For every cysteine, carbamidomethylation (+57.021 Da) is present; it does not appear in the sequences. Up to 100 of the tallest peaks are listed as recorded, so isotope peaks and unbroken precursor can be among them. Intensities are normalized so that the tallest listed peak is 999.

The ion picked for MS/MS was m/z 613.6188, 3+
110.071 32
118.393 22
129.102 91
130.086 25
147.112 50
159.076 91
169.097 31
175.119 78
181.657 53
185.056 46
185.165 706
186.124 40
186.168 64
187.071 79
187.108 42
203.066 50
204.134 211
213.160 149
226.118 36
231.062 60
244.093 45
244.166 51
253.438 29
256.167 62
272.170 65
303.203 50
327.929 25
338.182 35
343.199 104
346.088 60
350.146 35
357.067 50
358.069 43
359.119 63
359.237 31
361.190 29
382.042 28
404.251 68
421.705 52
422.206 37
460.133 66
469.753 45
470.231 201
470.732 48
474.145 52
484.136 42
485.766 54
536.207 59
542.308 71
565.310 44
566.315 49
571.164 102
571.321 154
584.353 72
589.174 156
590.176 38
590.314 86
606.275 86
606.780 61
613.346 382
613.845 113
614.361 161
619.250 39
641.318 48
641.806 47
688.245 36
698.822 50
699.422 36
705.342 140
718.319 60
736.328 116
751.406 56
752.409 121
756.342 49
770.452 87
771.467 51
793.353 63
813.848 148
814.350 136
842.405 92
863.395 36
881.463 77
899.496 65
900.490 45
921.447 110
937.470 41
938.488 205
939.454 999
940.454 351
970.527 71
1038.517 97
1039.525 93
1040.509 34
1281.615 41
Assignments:
H immonium 110.071
y1-H2O 129.102
y1-NH3 130.086
y1 147.112
int GE-CO 159.076
a2 185.165
y2-H2O 186.124
a2 isotope 186.168
int GE 187.071
y2-NH3 187.108
int DD-CO 203.066
y2 204.134
b2 213.160
int DD 231.062
int GGE 244.093
y3 303.203
int DDD 346.088
int PHD 350.146
int DGGE 359.119
y4 404.251
y8(2+) 421.705
y8(2+) isotope 422.206
y9(2+) 470.231
y9(2+) isotope 470.732
int PHDGE 536.207
y6 590.314
y14(2+) 698.822
y7 705.342
y15(2+) 756.342
y16(2+) 813.848
y16(2+) isotope 814.350
y8 842.405
y9-H2O 921.447
y9 939.454
y9 isotope 940.454
y10 1038.517
y10 isotope 1039.525
y13 1281.615
Top hit: LVDDDGGEVPHDGETVGK
Match confidence: high
Other candidates: none found
Modified residues: none
Molecular formula: C76H119N21O32
Monoisotopic mass: 1837.8330 Da
Matched intensity: 55%
Bonds covered: 13 of 17
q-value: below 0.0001
From protein: Probable fatty-acid-CoA ligase FadD36 (Fatty-acid-CoA synthetase) (Fatty-acid-CoA synthase) (fadD36, O05295)
Residues: 308-325
Organism: Mycobacterium tuberculosis
Residues whose order the peaks leave open: L1-V2, G6-E8, G13-E14

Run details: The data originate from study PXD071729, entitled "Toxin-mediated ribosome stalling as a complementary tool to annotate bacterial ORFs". The analysed material came from Mycobacterium tuberculosis H37Rv. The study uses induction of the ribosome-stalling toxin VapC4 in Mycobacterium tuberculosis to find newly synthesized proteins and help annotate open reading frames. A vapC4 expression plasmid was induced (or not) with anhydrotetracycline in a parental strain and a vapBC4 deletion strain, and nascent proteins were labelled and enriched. Proteins were digested with trypsin. Data acquired on Orbitrap Eclipse.